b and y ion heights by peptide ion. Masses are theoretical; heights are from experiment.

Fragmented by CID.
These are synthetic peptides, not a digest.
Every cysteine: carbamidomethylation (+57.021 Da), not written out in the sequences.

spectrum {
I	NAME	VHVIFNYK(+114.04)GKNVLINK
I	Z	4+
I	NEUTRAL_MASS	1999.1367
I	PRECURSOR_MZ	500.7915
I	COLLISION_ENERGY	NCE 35
m/z            интенсивность  отнесение
--------------------------------------------
147.113        10             y(1)
237.135        280            b(2)
244.166        30             y(4)++
261.156        90             y(2)
293.700        20             y(5)++
336.203        150            b(3)
350.721        10             y(6)++
355.703        30             b(6)++
372.538        10             b(8)+++
374.240        370            y(3)
376.568        20             y(9)+++
414.769        40             y(7)++
430.922        30             y(10)+++
434.244        80             b(10)+++
437.235        30             b(7)++
443.279        20             y(8)++
449.287        120            b(4)
468.937        50             y(11)+++
472.258        660            b(11)+++
487.324        1000           y(4)
517.960        60             y(12)+++
542.975        290            b(13)+++
555.654        130            y(13)+++
558.303        20             b(8)++
564.348        60             y(9)++
580.670        90             b(14)+++
586.392        120            y(5)
588.677        410            y(14)+++
596.355        100            b(5)
618.684        30             b(15)+++
634.363        60             y(15)+++
645.880        100            y(10)++
650.862        70             b(10)++
700.435        60             y(6)
702.902        170            y(11)++
707.883        100            b(11)++
710.398        90             b(6)
757.417        60             b(12)++
776.436        160            y(12)++
813.959        20             b(13)++
832.978        20             y(13)++
873.462        40             b(7)
}

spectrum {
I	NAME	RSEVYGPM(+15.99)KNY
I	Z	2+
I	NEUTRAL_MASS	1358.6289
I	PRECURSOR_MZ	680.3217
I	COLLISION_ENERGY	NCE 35
m/z            интенсивность  отнесение
--------------------------------------------
244.140        17             b(2)
296.124        117            y(2)
373.183        300            b(3)
395.198        33             b(7)++
424.219        183            y(3)
444.700        83             y(7)++
468.716        133            b(8)++
472.251        450            b(4)
494.234        33             y(8)++
532.763        233            b(9)++
558.755        83             y(9)++
571.254        50             y(4)
589.785        967            b(10)++
635.315        1000           b(5)
668.307        67             y(5)
692.336        533            b(6)
725.329        300            y(6)
789.389        50             b(7)
888.392        233            y(7)
936.424        750            b(8)
987.460        100            y(8)
1064.519       583            b(9)
1203.535       17             y(10)
}

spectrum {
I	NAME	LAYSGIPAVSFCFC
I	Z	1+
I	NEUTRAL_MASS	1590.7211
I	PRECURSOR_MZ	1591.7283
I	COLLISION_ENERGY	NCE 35
m/z            интенсивность  отнесение
--------------------------------------------
605.329        20             b(6)
633.216        20             y(4)
720.248        40             y(5)
819.316        40             y(6)
872.488        140            b(9)
959.520        30             b(10)
987.406        1000           y(8)
1100.490       30             y(9)
1106.588       60             b(11)
1157.512       50             y(10)
1244.544       50             y(11)
1266.619       50             b(12)
1407.607       90             y(12)
1413.687       80             b(13)
}

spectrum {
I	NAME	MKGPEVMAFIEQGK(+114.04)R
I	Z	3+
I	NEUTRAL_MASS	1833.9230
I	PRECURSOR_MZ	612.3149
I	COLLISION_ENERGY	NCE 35
m/z            интенсивность  отнесение
--------------------------------------------
175.119        10             y(1)
260.143        80             b(2)
301.672        20             y(4)++
317.164        10             b(3)
366.193        30             y(5)++
414.217        30             b(4)
417.257        60             y(2)
422.735        70             y(6)++
474.278        380            y(3)
496.270        100            y(7)++
531.788        40             y(8)++
543.260        30             b(5)
552.783        70             b(10)++
597.308        70             y(9)++
602.337        280            y(4)
642.328        80             b(6)
646.843        40             y(10)++
681.333        80             b(12)++
731.379        500            y(5)
759.890        100            y(12)++
773.368        40             b(7)
788.401        1000           y(13)++
830.913        120            b(14)++
844.464        200            y(6)
852.448        60             y(14)++
991.532        210            y(7)
1062.569       30             y(8)
1104.558       60             b(10)
1233.601       20             b(11)
}

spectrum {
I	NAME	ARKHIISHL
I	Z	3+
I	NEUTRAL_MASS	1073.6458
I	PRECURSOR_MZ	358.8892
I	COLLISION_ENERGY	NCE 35
m/z            интенсивность  отнесение
--------------------------------------------
132.102        80             y(1)
228.146        120            b(2)
235.142        20             y(4)++
247.153        40             b(4)++
269.161        60             y(2)
291.684        130            y(5)++
303.695        410            b(5)++
424.261        10             y(7)++
469.277        350            y(4)
472.283        1000           b(8)++
493.299        150            b(4)
582.361        110            y(5)
}

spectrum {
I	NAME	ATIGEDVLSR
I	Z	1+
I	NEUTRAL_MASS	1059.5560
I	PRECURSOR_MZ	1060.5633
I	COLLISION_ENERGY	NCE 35
m/z            интенсивность  отнесение
--------------------------------------------
375.235        40             y(3)
472.240        20             b(5)
474.303        1000           y(4)
587.267        40             b(6)
589.330        410            y(5)
686.336        50             b(7)
718.373        20             y(6)
775.394        100            y(7)
799.420        30             b(8)
886.452        10             b(9)
888.479        130            y(8)
989.526        40             y(9)
}